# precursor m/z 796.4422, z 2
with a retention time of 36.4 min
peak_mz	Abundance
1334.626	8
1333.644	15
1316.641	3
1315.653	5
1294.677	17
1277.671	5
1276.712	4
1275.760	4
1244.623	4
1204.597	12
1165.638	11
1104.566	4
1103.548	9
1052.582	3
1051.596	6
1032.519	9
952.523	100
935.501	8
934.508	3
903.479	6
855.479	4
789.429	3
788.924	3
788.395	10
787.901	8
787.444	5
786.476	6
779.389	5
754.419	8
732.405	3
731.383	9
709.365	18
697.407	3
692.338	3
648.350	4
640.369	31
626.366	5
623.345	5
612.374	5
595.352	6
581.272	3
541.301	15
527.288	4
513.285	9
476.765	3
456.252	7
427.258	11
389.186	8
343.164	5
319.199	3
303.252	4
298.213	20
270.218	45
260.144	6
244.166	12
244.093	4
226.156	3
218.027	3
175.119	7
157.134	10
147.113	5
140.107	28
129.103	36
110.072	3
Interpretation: K[Propionyl]IENVPTGPNNKPK
How sure: fairly high, 90%
Modified residues: propionylation on K1
Molecular formula: C70H118N20O22
Theoretical neutral mass: 1590.8730 Da
Error: -2.0 ppm
Backbone bonds with an ion: 9 of 13
From protein: Peptidyl-prolyl cis-trans isomerase H (PPIH, O43447)
Protein positions: 153-166
Species: Homo sapiens
Order taken from the database: K1-I2, P9-K12
Peak identities:
mz,ion
129.103,y1-H2O
147.113,y1
157.134,a1
226.156,y2-H2O
244.093,int EN
244.166,y2
270.218,a2
298.213,b2
343.164,int ENV
427.258,b3
476.765,y9^2
541.301,b4
581.272,int PTGPNN
612.374,a5
623.345,b5-NH3
640.369,b5
697.407,y6
754.419,y7
787.444,p-H2O^2
855.479,y8
934.508,y9-H2O
935.501,y9-NH3
952.523,y9
1051.596,y10
1165.638,y11
1294.677,y12

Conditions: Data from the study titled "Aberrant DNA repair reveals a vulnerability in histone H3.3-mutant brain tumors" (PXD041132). Species of origin: Homo sapiens. The sample: strain: U2OS; material: cells (histone gel bands from total extract). Digestion protease: trypsin. Fragmentation was carried out by HCD, with Q Exactive HF as the instrument.